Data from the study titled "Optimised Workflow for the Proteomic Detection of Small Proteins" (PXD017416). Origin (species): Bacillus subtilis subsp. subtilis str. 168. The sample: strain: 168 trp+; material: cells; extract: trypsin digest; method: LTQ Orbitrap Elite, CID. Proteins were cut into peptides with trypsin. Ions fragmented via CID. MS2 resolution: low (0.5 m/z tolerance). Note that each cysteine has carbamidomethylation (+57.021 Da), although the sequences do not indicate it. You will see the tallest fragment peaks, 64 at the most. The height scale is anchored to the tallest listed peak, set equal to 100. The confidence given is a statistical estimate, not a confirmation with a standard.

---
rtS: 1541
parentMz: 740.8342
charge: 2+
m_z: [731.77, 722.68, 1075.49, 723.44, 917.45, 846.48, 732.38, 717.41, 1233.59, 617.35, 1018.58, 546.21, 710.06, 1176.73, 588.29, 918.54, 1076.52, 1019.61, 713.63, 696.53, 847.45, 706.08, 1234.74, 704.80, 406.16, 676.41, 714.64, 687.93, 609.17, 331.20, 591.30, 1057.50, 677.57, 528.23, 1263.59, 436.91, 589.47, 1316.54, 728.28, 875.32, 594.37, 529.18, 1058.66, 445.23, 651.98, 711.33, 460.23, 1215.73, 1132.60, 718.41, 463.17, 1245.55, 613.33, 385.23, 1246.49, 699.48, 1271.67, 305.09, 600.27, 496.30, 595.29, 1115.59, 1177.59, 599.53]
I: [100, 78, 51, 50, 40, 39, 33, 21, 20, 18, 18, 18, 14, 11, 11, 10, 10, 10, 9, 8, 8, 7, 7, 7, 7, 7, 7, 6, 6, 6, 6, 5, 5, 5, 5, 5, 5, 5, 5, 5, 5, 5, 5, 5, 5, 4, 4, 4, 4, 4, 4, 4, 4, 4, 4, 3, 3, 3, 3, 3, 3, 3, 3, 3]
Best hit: CSGTGTAEEQELAK, 99%
Modified residues: only the fixed ones
Elemental formula: C58H97N17O26S
Theoretical neutral mass: 1479.6511 Da
Precursor mass error: +1.8 ppm
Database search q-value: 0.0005
Species: Bacillus subtilis
Observed mass: 1479.654 Da
Termini: one end was not made by the enzyme
Marked peaks: {"y3 +LAK": 331.20, "y4 +E": 460.23, "y5 +Q": 588.29, "y6 +E": 717.41, "y7 +E": 846.48, "y8 +A": 917.45, "y9 +T": 1018.58, "y10 +G": 1075.49, "y11 +T": 1176.73, "y12 +G": 1233.59, "b3 +CSG": 305.09, "b4 +T": 406.16, "b5 +G": 463.17, "b12": 1263.59, "y6-H2O": 699.48, "y10-H2O": 1057.50, "b5-H2O": 445.23, "b6-H2O": 546.21, "b9-H2O": 875.32, "b12-H2O": 1245.55, "b13-H2O": 1316.54, "y12^2 or b7-H2O": 617.35, "p-H2O^2": 731.77, "y5 M+1": 589.47, "y6 M+1": 718.41, "y7 M+1": 847.45, "y8 M+1": 918.54, "y9 M+1": 1019.61, "y10-H2O M+1": 1058.66, "y10 M+1": 1076.52, "y11 M+1": 1177.59, "y12 M+1": 1234.74}